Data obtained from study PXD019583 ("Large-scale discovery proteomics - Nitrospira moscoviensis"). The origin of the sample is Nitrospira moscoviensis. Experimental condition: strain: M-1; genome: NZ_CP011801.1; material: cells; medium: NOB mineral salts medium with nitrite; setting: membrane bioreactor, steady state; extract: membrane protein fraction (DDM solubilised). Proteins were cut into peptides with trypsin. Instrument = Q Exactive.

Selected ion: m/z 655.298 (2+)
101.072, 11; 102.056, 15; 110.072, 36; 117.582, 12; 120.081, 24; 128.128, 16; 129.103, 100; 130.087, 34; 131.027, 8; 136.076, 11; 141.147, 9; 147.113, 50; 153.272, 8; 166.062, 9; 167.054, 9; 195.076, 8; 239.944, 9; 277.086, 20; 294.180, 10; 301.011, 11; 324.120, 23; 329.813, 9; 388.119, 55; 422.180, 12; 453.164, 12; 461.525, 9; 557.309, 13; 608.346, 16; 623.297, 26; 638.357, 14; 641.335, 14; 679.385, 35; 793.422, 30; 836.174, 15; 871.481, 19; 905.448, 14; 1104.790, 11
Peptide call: (pyro)-QEM(ox)ENATRGFK
ID confidence: 99%
Other possibilities: none close
PTMs: cyclisation to pyroglutamate on the N-terminus and oxidation on M3; Share of listed intensity explained: 60%; Bond coverage: 6 of 10; Source protein: RND-type efflux transporter, membrane-fusion protein (NITMOv2_3977, A0A0K2GHE9); Residues whose order the peaks leave open: Q1-M3, T7-G9
Annotated peaks: 147.113 is y1, 294.180 is y2, 608.346 is y5, 679.385 is y6, 793.422 is y7, 388.119 is b3, 129.103 is y1-H2O, 130.087 is y1-NH3, 905.448 is y8-NH3, 324.120 is b3-CH4SO, 623.297 is parent-CH4SO++, 101.072 is immonium Q, 102.056 is immonium E, 120.081 is immonium F